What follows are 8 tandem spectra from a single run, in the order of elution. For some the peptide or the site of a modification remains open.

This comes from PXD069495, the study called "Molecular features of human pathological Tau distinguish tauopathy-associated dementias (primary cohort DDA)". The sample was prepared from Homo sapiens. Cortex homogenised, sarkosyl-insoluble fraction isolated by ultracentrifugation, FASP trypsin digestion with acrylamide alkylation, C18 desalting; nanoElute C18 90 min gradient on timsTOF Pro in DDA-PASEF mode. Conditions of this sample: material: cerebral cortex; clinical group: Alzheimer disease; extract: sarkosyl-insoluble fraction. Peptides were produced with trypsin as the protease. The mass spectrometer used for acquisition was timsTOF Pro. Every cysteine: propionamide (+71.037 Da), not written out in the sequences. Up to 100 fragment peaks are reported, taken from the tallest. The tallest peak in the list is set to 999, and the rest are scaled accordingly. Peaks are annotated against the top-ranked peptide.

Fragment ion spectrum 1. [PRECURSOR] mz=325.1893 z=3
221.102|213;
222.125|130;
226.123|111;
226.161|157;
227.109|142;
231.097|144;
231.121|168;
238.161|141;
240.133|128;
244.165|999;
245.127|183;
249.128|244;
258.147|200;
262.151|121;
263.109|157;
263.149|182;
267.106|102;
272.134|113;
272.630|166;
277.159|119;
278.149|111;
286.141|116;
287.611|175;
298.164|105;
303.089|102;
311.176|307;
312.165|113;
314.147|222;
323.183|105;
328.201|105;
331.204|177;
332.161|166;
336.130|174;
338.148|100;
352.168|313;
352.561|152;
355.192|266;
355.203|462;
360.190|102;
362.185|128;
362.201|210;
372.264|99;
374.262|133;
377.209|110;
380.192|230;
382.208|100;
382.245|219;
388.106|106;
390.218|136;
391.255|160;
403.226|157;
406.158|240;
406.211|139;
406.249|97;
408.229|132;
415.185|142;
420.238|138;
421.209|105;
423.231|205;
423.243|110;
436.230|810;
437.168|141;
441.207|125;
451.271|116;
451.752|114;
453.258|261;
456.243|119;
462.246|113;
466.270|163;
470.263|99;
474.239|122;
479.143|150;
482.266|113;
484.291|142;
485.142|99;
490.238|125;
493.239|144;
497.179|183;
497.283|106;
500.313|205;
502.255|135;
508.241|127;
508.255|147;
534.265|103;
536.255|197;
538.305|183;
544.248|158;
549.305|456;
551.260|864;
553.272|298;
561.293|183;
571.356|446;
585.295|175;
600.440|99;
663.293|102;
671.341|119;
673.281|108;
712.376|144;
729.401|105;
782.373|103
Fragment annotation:
m/z 244.165: y2
m/z 372.264: y3
m/z 500.313: y4
m/z 571.356: y5
m/z 403.226: y7^2
m/z 451.752: y8^2
m/z 474.239: b5
m/z 712.376: b7-18
Candidate sequences:
* APSFAQKPK (90%)
Modifications: none; Elemental formula: C45H72N12O12; Precursor neutral mass: 972.546 Da; Order taken from the database: S3-F4, P8-K9

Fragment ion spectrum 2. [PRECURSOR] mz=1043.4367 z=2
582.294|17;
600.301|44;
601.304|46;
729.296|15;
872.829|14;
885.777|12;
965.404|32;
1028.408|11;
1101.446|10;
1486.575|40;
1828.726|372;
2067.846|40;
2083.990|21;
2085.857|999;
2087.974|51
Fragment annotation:
m/z 1486.575: y12
m/z 1828.726: y16
m/z 600.301: b7
m/z 582.294: b7-18
m/z 2085.857: precursor
Candidate sequences:
* GTVPGSTPCDPNSGSCYCK (60%)
Precursor neutral mass: 2084.859 Da

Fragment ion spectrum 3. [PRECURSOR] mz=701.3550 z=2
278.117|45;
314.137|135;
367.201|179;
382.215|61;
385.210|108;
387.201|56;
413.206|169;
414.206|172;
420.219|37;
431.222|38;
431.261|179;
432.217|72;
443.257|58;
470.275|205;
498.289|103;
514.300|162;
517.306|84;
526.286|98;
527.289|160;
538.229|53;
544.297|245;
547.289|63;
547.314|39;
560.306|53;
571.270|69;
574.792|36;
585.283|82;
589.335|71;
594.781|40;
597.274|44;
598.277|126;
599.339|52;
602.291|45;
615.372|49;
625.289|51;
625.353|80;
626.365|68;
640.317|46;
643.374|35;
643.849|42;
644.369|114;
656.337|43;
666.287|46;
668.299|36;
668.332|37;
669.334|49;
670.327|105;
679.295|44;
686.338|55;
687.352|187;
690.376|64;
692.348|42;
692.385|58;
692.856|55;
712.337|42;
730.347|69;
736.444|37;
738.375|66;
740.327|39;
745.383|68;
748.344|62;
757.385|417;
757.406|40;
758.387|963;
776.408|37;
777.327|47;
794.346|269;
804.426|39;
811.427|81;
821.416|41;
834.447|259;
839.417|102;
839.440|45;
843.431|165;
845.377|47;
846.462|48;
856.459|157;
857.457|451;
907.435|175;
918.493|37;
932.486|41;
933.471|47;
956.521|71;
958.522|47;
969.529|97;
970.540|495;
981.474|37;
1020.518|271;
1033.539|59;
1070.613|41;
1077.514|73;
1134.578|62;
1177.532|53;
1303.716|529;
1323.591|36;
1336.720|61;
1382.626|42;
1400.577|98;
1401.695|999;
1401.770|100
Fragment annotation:
m/z 538.229: y4
m/z 666.287: y5
m/z 794.346: y6
m/z 907.435: y7
m/z 1020.518: y8
m/z 574.792: y9^2
m/z 382.215: b4
m/z 736.444: b7
m/z 387.201: y3-64
m/z 602.291: y5-64
m/z 730.347: y6-64
m/z 777.327: y6-17
m/z 843.431: y7-64
m/z 956.521: y8-64
m/z 692.348: precursor-18^2
m/z 692.856: precursor-17^2
Candidate sequences:
* GPVQLIQQSEM[+15.9949]R (90%)
Modifications: oxidation on M11; Elemental formula: C58H100N18O20S; Precursor neutral mass: 1400.695 Da; Order taken from the database: G1-V3, S9-R12

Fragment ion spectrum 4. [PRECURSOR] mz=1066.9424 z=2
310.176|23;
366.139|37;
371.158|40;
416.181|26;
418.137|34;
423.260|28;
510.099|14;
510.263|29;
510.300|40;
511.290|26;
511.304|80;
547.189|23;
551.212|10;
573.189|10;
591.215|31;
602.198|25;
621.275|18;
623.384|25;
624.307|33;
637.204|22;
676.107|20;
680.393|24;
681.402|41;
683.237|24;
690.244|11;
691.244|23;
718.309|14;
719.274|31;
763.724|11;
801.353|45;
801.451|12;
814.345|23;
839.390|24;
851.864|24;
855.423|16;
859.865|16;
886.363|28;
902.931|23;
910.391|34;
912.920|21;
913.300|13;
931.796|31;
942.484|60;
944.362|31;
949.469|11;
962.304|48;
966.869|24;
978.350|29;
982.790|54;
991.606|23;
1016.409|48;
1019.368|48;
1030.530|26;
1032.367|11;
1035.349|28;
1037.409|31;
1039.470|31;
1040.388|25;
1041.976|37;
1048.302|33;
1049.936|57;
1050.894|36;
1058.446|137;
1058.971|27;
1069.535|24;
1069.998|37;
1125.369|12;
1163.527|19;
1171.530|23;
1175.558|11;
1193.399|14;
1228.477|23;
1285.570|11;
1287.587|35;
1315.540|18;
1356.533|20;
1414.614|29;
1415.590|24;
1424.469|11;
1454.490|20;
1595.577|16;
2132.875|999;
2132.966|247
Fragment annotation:
m/z 310.176: y2
m/z 423.260: y3
m/z 510.300: y4
m/z 623.384: y5
m/z 680.393: y6
m/z 1285.570: y11
m/z 1414.614: y12
m/z 591.215: b5
m/z 719.274: b7
m/z 1039.470: y9-17
m/z 573.189: b5-18
m/z 1058.446: precursor-17^2
m/z 2132.875: precursor
Candidate sequences:
* EGETCGAEDNDSCGISLYK (90%)
Modifications: only the fixed ones; Elemental formula: C85H133N23O37S2; Precursor neutral mass: 2131.870 Da; Order taken from the database: E1-C5, G6-A7, D9-C13, Y18-K19

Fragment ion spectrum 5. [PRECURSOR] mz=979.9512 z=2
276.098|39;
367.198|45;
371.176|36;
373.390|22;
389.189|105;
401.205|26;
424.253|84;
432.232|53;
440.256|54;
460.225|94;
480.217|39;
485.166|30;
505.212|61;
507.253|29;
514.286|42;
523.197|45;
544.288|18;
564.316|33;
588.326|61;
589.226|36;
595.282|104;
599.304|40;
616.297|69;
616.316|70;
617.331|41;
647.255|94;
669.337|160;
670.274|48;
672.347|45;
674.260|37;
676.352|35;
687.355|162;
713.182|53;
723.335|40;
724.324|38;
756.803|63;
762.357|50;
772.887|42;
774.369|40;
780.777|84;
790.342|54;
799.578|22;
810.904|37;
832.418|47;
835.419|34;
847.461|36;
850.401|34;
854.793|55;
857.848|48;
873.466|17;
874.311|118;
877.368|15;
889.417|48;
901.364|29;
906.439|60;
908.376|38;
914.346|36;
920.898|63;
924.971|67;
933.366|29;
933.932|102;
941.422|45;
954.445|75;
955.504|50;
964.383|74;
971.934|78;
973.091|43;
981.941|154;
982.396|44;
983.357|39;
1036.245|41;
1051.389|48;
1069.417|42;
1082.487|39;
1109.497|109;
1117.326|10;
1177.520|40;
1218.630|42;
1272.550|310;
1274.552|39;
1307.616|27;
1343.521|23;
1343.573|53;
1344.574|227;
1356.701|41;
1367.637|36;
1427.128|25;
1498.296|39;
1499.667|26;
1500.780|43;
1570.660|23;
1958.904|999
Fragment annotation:
m/z 595.282: y5
m/z 723.335: y6
m/z 1109.497: y10
m/z 1272.550: y11
m/z 1343.573: y12
m/z 1499.667: y14
m/z 276.098: b2
m/z 389.189: b3
m/z 460.225: b4
m/z 616.316: b6
m/z 687.355: b7
m/z 850.401: b8
m/z 371.176: b3-18
m/z 669.337: b7-18
m/z 832.418: b8-18
m/z 889.417: b9-18
m/z 432.232: a4
m/z 1958.904: precursor
Candidate sequences:
* CTIAGVAYGQNSQFGDEK (90%)
Modifications: only the fixed ones; Elemental formula: C83H127N23O30S; Precursor neutral mass: 1957.888 Da; Order taken from the database: C1-T2, G5-V6, G9-S12, F14-K18

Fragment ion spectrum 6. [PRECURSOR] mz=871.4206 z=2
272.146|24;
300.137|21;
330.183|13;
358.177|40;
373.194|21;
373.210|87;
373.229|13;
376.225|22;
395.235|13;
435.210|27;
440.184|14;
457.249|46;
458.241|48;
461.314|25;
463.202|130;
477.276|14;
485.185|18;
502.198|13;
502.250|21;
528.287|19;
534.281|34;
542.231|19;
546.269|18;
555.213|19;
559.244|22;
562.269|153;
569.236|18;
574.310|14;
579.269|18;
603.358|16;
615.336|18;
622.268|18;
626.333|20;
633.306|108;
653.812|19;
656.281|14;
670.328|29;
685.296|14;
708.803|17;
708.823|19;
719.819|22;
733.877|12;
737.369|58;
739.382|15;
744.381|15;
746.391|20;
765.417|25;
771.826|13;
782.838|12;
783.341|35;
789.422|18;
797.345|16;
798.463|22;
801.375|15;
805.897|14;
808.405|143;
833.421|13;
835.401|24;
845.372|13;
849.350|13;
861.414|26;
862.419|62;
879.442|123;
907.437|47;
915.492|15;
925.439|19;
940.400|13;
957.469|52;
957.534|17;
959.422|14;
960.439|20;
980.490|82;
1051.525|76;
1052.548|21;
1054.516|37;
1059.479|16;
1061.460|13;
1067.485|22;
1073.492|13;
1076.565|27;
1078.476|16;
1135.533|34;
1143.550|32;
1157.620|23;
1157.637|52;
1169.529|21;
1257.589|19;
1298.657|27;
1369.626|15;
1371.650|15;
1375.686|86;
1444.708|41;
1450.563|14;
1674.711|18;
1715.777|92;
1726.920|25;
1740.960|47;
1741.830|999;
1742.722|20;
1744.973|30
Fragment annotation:
m/z 373.210: y3
m/z 502.250: y4
m/z 615.336: y5
m/z 744.381: y6
m/z 907.437: y7
m/z 1054.516: y8
m/z 1169.529: y9
m/z 1444.708: y11
m/z 835.401: b7
m/z 1369.626: b11
m/z 670.328: b6-18
m/z 862.419: precursor-18^2
m/z 1741.830: precursor
Candidate sequences:
* [-17.0265]-QSVFKDFYELEPEK (90%)
Modifications: cyclisation to pyroglutamate on the N-terminus; Elemental formula: C82H116N16O26; Precursor neutral mass: 1740.827 Da; Order taken from the database: Q1-V3, F4-K5, P12-K14

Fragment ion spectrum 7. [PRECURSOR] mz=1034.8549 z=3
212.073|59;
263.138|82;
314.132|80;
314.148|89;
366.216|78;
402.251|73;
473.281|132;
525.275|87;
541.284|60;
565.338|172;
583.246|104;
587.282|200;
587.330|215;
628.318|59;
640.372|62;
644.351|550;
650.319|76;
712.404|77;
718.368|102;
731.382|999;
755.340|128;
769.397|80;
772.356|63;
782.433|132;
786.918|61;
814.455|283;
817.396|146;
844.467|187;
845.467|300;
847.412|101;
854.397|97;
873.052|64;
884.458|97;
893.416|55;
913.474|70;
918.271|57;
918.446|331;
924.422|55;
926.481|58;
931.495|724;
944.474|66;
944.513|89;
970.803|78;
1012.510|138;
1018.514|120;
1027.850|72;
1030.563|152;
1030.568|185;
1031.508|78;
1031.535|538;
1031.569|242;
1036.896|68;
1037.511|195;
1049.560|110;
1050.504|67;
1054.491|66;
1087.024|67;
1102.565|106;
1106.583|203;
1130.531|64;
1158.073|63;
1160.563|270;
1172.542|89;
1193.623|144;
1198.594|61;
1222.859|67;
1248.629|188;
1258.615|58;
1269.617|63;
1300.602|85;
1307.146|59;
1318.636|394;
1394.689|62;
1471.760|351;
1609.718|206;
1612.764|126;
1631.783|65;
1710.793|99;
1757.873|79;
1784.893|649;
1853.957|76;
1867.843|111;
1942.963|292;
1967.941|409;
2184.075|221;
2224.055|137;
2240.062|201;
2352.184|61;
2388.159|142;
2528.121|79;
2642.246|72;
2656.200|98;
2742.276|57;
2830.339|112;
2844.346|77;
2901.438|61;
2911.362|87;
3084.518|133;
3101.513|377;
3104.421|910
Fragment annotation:
m/z 473.281: y4
m/z 587.330: y5
m/z 644.351: y6
m/z 731.382: y7
m/z 844.467: y8
m/z 931.495: y9
m/z 1030.563: y10
m/z 1471.760: y14
m/z 786.918: y15^2
m/z 1784.893: y17
m/z 1942.963: y19
m/z 1258.615: y24^2
m/z 587.282: b6
m/z 918.446: b9
m/z 1031.535: b10
m/z 1160.563: b11
m/z 1318.636: b13
m/z 1631.783: b16
m/z 913.474: y9-18
m/z 2352.184: y23-17
m/z 1300.602: b13-18
m/z 1710.793: b17-18
m/z 2911.362: b29-17
m/z 314.132: TPD internal
m/z 314.148: NQA internal
m/z 541.284: PACVV internal
Candidate sequences:
* MGVEAVM[+15.9949]ALLEGTPDTPACVVSLSGNQAVR (90%)
Modifications: oxidation on M7; Elemental formula: C130H220N36O45S3; Precursor neutral mass: 3101.543 Da; Order taken from the database: M1-V6, M7-L9, G12-T13, P14-D15, P17-V20, Q27-R30

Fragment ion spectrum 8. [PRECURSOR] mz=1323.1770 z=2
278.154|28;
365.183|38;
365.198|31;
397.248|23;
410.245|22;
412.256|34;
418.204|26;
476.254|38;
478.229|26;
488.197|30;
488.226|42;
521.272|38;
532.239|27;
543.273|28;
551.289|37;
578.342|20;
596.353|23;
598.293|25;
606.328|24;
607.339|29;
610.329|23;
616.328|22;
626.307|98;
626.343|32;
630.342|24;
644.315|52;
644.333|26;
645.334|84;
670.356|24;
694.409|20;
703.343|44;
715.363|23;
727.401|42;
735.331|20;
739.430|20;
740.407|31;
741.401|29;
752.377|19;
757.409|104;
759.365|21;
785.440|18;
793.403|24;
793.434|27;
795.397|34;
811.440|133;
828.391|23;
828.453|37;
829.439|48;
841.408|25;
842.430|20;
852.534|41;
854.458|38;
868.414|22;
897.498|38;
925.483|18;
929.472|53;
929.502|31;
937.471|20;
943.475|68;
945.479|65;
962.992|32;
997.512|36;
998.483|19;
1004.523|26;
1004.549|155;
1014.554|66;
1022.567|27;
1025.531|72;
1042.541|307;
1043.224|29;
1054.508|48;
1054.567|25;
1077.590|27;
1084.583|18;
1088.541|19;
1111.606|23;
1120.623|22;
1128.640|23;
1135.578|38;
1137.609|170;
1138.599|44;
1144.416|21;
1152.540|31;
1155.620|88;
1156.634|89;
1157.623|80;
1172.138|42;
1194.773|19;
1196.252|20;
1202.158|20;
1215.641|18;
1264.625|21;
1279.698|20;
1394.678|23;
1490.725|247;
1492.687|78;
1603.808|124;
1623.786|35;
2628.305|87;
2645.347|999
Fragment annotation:
m/z 278.154: y2
m/z 365.183: y3
m/z 606.328: y5
m/z 1004.549: y9
m/z 1135.578: y10
m/z 1264.625: y11
m/z 1490.725: y13
m/z 1603.808: y14
m/z 644.333: b6
m/z 757.409: b7
m/z 828.453: b8
m/z 943.475: b9
m/z 1042.541: b10
m/z 1155.620: b11
m/z 793.403: y14-18^2
m/z 626.307: b6-18
m/z 1025.531: b10-17
m/z 1137.609: b11-18
m/z 1138.599: b11-17
m/z 1623.786: b15-18
m/z 616.328: a6
m/z 1014.554: a10
m/z 2645.347: precursor
m/z 412.256: NILA internal
Candidate sequences:
* TDSINILADVLPEEMPTTVLQSMK (99%)
Modifications: none; Elemental formula: C114H193N27O40S2; Precursor neutral mass: 2644.339 Da; Order taken from the database: T1-I6, P12-E13, P16-V19, L20-Q21, M23-K24